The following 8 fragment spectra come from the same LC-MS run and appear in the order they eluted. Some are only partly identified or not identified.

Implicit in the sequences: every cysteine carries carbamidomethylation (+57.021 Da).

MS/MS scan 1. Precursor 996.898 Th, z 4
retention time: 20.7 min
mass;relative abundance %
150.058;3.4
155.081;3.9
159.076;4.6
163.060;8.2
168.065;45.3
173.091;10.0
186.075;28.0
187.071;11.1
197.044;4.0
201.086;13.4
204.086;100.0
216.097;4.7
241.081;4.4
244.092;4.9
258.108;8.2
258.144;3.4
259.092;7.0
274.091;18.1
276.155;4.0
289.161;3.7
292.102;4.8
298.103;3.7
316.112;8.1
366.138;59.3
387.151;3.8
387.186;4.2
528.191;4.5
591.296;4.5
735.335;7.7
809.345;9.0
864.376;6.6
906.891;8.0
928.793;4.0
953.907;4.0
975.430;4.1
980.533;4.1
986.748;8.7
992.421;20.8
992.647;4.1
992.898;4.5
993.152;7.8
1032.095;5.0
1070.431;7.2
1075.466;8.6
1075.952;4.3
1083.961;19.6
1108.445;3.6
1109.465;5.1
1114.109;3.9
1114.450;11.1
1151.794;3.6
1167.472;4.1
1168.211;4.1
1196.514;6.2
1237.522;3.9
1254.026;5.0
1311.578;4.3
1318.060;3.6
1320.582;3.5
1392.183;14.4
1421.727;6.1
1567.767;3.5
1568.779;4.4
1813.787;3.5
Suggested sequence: AEGEEEMDTGADDQDGDAAQHPEEHSEEQQQSVEEK
Chance of being right: 90%
Modifications: none
Peaks accounted for: 276.155 (y2), 591.296 (y5), 1320.582 (y11), 906.891 (y15^2), 975.430 (y16^2), 1196.514 (y21^2), 1254.026 (y22^2), 1318.060 (y23^2), 1032.095 (y28^3), 1070.431 (y29^3), 1114.109 (y30^3), 201.086 (b2), 258.108 (b3), 387.151 (b4), 258.144 (y2-18), 387.186 (y3-18), 173.091 (a2), 992.647 (p-17^4), 992.898 (p-17^4 13C), 993.152 (p-17^4 13C2), 1114.450 (y30^3 13C)

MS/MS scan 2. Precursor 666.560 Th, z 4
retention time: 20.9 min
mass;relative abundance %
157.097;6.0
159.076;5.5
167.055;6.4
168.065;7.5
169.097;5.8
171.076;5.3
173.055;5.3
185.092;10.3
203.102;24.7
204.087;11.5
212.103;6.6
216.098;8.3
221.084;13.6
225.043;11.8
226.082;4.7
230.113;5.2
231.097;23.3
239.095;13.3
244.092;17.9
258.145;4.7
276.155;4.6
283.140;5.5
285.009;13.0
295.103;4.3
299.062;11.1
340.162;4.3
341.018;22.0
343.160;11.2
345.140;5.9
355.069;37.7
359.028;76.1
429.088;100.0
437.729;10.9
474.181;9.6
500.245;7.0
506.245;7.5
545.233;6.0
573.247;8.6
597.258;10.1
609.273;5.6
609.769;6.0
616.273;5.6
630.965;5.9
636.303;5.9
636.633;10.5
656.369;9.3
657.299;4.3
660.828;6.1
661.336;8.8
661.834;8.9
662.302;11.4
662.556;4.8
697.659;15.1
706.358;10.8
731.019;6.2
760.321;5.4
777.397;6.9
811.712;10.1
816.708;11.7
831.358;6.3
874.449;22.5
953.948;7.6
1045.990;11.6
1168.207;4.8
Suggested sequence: TENEVPSPASSHHSSNQPASLTEEK
Chance of being right: 99%
Modifications: none
Peaks accounted for: 276.155 (y2), 203.102 (y3^2), 506.245 (y4), 706.358 (y6), 777.397 (y7), 874.449 (y8), 437.729 (y8^2), 953.948 (y18^2), 636.303 (y18^3), 1045.990 (y20^2), 697.659 (y20^3), 811.712 (y23^3), 231.097 (b2), 345.140 (b3), 474.181 (b4), 573.247 (b5), 831.358 (b16^2), 597.258 (b17^3), 258.145 (y2-18), 609.769 (b12-18^2), 662.302 (p-17^4), 340.162 (internal NQP), 343.160 (internal NEV), 636.633 (y18^3 13C), 662.556 (p-17^4 13C)

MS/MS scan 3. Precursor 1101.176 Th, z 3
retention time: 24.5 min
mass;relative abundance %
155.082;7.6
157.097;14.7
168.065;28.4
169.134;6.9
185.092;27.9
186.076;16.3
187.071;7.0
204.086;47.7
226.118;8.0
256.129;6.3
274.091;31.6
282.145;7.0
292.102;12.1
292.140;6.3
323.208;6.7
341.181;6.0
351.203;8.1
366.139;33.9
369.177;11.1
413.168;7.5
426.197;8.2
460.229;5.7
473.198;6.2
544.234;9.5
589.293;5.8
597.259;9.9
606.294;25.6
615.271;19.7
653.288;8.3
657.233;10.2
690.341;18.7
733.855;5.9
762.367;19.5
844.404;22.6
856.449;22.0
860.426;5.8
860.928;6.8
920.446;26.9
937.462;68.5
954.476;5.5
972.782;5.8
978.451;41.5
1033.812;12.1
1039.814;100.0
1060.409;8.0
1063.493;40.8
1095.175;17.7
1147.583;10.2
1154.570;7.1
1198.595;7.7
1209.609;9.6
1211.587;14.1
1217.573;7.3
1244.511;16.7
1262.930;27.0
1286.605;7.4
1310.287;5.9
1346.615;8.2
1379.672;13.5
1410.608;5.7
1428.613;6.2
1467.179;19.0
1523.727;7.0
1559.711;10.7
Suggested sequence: [+42.0106]-AAPSPSGGGGSGGGSGSGTPGPVGSPAPGHPAVSSM[+15.9949]QGK
Chance of being right: 90%
Modifications: acetylation on the N-terminus and oxidation on M36
Peaks accounted for: 653.288 (y6), 920.446 (y9), 1211.587 (y12), 606.294 (y12^2), 1379.672 (y14), 690.341 (y14^2), 733.855 (y15^2), 1523.727 (y16), 762.367 (y16^2), 860.426 (y18^2), 937.462 (y20^2), 1217.573 (y28^2), 1346.615 (y32^2), 1467.179 (y35^2), 1039.814 (y37^3), 1063.493 (y38^3), 185.092 (b2), 282.145 (b3), 369.177 (b4), 589.293 (y6-64), 856.449 (y9-64), 1147.583 (y12-64), 157.097 (a2), 341.181 (a4), 1095.175 (p-18^3), 226.118 (internal APG), 256.129 (internal APS), 292.140 (internal PGH), 351.203 (internal PGPV), 426.197 (internal PSPSG), 460.229 (internal PAPGH), 860.928 (y18^2 13C)

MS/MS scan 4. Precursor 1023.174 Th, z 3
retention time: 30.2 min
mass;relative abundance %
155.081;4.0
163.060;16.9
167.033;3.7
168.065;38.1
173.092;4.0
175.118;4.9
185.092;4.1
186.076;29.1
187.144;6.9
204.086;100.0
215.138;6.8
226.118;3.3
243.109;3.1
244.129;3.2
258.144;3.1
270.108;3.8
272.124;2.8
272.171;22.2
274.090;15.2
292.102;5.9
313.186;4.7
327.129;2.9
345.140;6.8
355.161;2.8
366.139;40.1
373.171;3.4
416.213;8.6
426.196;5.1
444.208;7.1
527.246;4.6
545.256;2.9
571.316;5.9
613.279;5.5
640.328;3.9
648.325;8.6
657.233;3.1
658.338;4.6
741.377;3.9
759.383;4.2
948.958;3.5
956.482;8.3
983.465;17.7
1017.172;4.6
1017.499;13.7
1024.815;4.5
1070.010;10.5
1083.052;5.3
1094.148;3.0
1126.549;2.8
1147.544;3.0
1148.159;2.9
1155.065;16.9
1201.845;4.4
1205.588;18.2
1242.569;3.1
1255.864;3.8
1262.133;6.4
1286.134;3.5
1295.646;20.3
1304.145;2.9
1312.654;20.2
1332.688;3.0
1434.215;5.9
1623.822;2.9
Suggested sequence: ATDGVTLTGINQTGDQSLPSKPSSVSSYEK
Chance of being right: 90%
Modifications: none
Peaks accounted for: 613.279 (y5), 983.465 (y9), 1295.646 (y12), 648.325 (y12^2), 1623.822 (y15), 948.958 (y18^2), 1070.010 (y20^2), 1126.549 (y21^2), 1155.065 (y22^2), 1205.588 (y23^2), 1262.133 (y24^2), 1312.654 (y25^2), 173.092 (b2), 345.140 (b4), 444.208 (b5), 545.256 (b6), 658.338 (b7), 759.383 (b8), 258.144 (y2-18), 1304.145 (y25-17^2), 155.081 (b2-18), 270.108 (b3-18), 327.129 (b4-18), 426.196 (b5-18), 527.246 (b6-18), 640.328 (b7-18), 741.377 (b8-18), 416.213 (a5), 1017.172 (p-18^3), 1017.499 (p-17^3), 272.124 (internal DGV), 313.186 (internal PSK), 373.171 (internal TDGV)

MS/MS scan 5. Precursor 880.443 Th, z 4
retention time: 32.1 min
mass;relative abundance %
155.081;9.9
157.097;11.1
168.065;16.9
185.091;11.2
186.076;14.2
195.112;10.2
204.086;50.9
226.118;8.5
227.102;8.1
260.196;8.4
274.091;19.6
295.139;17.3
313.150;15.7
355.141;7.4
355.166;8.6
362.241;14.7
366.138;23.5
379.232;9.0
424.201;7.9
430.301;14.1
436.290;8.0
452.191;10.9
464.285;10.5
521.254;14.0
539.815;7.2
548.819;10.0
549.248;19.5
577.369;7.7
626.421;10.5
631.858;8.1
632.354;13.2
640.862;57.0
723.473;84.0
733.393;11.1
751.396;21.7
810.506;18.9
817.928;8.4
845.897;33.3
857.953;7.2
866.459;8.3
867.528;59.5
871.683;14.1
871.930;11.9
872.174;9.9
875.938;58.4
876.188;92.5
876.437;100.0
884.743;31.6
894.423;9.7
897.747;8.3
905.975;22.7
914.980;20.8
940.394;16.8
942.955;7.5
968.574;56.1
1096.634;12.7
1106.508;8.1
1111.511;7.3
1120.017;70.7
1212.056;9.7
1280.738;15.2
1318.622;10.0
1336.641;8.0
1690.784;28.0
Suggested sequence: EDKPPLAPSGGTEGPEQPPPPCPSQTGSPPVGLIK
Chance of being right: 90%
Modifications: only the fixed ones
Peaks accounted for: 260.196 (y2), 430.301 (y4), 626.421 (y6), 723.473 (y7), 362.241 (y7^2), 810.506 (y8), 867.528 (y9), 968.574 (y10), 1096.634 (y11), 548.819 (y11^2), 640.862 (y13^2), 817.928 (y16^2), 866.459 (y17^2), 914.980 (y18^2), 751.396 (b7), 1336.641 (b14), 1690.784 (b17), 845.897 (b17^2), 894.423 (b18^2), 942.955 (b19^2), 1120.017 (b22^2), 1212.056 (b24^2), 539.815 (y11-18^2), 631.858 (y13-18^2), 632.354 (y13-17^2), 905.975 (y18-18^2), 227.102 (b4-17^2), 1318.622 (b14-18), 1111.511 (b22-17^2), 875.938 (p-18^4), 876.188 (p-17^4), 155.081 (internal GP), 157.097 (internal VG), 185.091 (internal PS), 195.112 (internal PP), 226.118 (internal QP), 295.139 (internal PSQ-18), 313.150 (internal PSQ), 355.141 (internal PPC), 379.232 (internal PPLA), 436.290 (internal KPPL), 452.191 (internal PPPC), 464.285 (internal PPVGL), 549.248 (internal PPPPC), 577.369 (internal PPVGLI), 876.437 (p-17^4 13C)

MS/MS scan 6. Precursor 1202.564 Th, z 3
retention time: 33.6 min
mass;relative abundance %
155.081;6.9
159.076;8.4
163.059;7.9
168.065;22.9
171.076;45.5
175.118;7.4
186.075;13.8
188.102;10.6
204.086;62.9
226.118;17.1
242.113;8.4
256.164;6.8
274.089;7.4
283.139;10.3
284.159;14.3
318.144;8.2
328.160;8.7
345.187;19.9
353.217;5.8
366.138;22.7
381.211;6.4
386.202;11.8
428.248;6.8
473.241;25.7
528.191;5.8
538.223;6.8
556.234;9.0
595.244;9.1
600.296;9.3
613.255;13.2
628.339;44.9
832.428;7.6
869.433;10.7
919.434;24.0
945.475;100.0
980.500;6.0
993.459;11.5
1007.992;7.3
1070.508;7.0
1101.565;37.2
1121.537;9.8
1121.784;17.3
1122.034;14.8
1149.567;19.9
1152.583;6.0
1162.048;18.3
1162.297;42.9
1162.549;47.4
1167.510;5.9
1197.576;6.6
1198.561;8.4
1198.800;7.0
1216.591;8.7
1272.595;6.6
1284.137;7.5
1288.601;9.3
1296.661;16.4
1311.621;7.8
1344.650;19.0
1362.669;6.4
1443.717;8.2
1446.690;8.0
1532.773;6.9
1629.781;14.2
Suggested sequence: unknown

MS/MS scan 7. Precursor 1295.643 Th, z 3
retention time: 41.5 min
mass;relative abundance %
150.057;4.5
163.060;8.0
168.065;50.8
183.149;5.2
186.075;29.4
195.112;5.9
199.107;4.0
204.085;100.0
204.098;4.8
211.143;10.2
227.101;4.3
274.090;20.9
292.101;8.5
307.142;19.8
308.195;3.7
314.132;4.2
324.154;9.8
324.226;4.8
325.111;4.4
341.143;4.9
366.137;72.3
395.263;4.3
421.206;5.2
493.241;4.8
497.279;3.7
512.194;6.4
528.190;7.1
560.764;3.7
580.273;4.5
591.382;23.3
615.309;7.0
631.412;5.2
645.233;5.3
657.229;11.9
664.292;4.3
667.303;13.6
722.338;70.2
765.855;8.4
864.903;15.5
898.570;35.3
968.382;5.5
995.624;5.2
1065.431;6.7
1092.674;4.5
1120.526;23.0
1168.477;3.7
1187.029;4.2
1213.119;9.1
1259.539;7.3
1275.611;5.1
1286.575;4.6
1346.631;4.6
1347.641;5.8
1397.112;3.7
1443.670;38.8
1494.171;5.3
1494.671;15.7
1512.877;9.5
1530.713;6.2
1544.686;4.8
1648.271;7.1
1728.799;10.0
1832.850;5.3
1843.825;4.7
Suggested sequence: APVPLLPPLPPPPPEPESSEDPTSPPEPQDLSSSVCK
Chance of being right: 90%
Modifications: only the fixed ones
Peaks accounted for: 307.142 (y2), 493.241 (y4), 580.273 (y5), 667.303 (y6), 1120.526 (y10), 560.764 (y10^2), 1346.631 (y12), 1443.670 (y13), 722.338 (y13^2), 1530.713 (y14), 765.855 (y14^2), 1728.799 (y16), 864.903 (y16^2), 1843.825 (y17), 1397.112 (y26^2), 1494.171 (y28^2), 591.382 (b6), 898.570 (b9), 995.624 (b10), 1092.674 (b11), 1512.877 (b15), 308.195 (internal LPP), 314.132 (internal PES), 324.154 (internal PPE), 324.226 (internal PLL), 341.143 (internal PQD), 421.206 (internal PPPE), 615.309 (internal PPPPPE), 631.412 (internal PLLPPL), 645.233 (internal PESSED), 664.292 (internal PPEPQD), 1347.641 (y12 13C), 1494.671 (y28^2 13C)

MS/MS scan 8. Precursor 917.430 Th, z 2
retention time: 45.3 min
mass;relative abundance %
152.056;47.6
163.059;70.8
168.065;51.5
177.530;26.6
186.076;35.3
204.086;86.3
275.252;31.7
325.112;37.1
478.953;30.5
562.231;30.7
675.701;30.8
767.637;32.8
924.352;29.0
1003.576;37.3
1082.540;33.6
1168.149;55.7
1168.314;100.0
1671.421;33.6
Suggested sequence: unidentified

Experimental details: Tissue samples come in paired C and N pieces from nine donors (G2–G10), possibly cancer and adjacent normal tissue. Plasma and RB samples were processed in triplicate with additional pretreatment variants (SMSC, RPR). The protease here was trypsin. Fragment ions were generated by HCD.